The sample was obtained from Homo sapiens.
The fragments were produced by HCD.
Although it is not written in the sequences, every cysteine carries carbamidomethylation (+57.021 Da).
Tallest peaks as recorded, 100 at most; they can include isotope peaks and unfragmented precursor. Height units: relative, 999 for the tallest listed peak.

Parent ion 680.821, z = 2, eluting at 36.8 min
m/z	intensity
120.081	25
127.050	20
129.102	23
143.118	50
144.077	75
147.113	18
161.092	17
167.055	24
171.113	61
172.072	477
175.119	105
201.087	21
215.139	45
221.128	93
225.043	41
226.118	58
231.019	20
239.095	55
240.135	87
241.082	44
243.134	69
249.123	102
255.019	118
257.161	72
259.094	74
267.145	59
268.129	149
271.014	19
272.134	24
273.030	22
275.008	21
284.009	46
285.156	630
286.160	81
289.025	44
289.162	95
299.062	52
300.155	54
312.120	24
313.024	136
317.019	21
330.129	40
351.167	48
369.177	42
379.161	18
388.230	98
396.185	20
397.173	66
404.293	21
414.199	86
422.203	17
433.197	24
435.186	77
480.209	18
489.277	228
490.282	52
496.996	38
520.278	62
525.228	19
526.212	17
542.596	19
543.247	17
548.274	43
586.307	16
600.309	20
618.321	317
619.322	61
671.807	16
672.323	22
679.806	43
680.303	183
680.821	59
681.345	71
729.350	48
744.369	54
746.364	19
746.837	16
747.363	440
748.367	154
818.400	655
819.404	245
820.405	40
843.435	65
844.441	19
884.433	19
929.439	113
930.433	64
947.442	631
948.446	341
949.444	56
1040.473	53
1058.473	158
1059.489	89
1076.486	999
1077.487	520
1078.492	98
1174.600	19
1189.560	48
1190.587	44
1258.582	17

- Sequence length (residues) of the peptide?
  The peptide is 12 residues long.

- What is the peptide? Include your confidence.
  {"NGLEEAEETVNR": "99%"}

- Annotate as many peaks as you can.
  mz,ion
175.119,y1+
289.162,y2+
388.230,y3+
489.277,y4+
618.321,y5+
747.363,y6+
818.400,y7+
947.442,y8+
1076.486,y9+
1189.560,y10+
172.072,b2+
285.156,b3+
414.199,b4+
272.134,y2-NH3+
600.309,y5-H2O+
729.350,y6-H2O+
929.439,y8-H2O+
1058.473,y9-H2O+
267.145,b3-H2O+
268.129,b3-NH3+
396.185,b4-H2O+
397.173,b4-NH3+
525.228,b5-H2O+
526.212,b5-NH3+
144.077,a2+
257.161,a3+
680.821,p++
143.118,int. GL-CO
171.113,int. GL
201.087,int. EA
215.139,int. LE-CO
241.082,int. EE-H2O
243.134,int. LE
259.094,int. EE
300.155,int. GLE
312.120,int. EEA-H2O
330.129,int. EEA
286.160,b3+ iso1
490.282,y4+ iso1
619.322,y5+ iso1
748.367,y6+ iso1
819.404,y7+ iso1
820.405,y7+ iso2
948.446,y8+ iso1
949.444,y8+ iso2
1077.487,y9+ iso1
1078.492,y9+ iso2

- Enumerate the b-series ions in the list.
  b2, b3 and b4.

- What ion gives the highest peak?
  The peak at m/z 1076.486 belongs to y9+, i.e. the last 9 residues (EEAEETVNR), charge 1+.

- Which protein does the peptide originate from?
  CTD small phosphatase-like protein 2 (CTDSPL2, Q05D32), residues 213 to 224.

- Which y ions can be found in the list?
  y1, y2, y3, y4, y5, y6, y7, y8, y9 and y10.